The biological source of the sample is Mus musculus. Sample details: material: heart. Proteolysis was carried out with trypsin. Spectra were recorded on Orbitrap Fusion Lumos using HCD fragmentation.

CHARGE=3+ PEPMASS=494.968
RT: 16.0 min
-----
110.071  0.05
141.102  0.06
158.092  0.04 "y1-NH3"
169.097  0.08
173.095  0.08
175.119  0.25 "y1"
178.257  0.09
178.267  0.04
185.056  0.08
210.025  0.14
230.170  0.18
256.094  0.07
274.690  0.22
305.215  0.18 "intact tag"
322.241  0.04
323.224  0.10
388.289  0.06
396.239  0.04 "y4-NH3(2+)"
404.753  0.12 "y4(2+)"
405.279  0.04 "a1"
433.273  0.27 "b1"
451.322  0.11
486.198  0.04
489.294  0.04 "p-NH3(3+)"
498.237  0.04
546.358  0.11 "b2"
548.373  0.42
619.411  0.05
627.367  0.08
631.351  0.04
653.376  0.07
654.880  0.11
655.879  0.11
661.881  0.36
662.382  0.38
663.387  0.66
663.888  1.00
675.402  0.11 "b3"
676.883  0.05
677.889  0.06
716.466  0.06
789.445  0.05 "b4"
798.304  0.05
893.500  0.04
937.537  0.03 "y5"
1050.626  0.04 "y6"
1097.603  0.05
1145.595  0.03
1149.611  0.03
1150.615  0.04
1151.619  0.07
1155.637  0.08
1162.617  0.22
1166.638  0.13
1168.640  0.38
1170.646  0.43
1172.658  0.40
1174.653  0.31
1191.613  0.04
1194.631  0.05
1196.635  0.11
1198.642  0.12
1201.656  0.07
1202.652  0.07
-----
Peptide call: [+304.2071]-QLENSK[+304.2071]R [highly likely, 90%]
Elemental formula: C51[13C]14H113N15[15N]4O19
Calculated monoisotopic mass: 1481.8811 Da
Backbone bonds with an ion: 5 of 6
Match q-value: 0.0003
From protein: Cdc42-interacting protein 4 (Trip10, Q8CJ53)
Location: 133-139
Protein's organism: Mus musculus
Observed mass: 1481.882 Da
Residues whose order the peaks leave open: S5-K6